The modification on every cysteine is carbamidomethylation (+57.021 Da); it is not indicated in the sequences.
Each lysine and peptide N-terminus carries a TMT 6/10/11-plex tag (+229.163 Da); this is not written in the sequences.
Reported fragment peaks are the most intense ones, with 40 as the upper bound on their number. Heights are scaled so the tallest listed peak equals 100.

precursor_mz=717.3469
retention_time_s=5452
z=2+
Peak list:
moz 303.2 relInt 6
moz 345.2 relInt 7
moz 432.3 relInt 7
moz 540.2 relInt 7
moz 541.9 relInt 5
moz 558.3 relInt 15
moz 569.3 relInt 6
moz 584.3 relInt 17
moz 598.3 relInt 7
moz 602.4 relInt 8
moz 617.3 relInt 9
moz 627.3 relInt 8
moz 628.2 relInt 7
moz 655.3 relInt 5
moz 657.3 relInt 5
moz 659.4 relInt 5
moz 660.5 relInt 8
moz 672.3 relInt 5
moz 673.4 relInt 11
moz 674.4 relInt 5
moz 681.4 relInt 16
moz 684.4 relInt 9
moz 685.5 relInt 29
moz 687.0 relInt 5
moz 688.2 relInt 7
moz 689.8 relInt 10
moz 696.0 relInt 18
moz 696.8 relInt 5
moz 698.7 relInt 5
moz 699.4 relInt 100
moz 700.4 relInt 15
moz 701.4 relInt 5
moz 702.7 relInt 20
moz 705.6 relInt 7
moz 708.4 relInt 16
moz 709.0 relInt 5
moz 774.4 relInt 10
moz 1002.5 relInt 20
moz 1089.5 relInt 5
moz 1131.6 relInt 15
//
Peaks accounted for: {"303.2": "y2", "432.3": "y3", "1089.5": "y9", "345.2": "b1", "1002.5": "b7", "1131.6": "b8", "699.4": "b4-H2O", "660.5": "y5 or b3", "774.4": "y7 or b5", "708.4": "p-H2O++"}
Peptide call: DWEGGLDEQR 99%
Monoisotopic mass: 1432.6786 Da | Explained intensity: 41% | Bonds covered: 3 of 9 | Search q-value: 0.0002 | Protein match: Platelet-derived growth factor receptor alpha (Pdgfra, P26618) | Position in protein: 1002-1011 | Species: Mus musculus | Order not fixed by the main ion series: W2-D7, Q9-R10

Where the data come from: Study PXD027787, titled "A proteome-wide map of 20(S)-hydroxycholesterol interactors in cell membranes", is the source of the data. Organism of origin: Mus musculus. Sample details: strain: NIH3T3; material: cell lysate; extract: biotinylated 20(S)-hydroxycholesterol probe pulldown; method: TMT6plex labelling, real-time search. Proteins were subjected to digestion with trypsin. Which fragmentation method? CID. Fragment masses are of low resolution, good to about 0.5 m/z.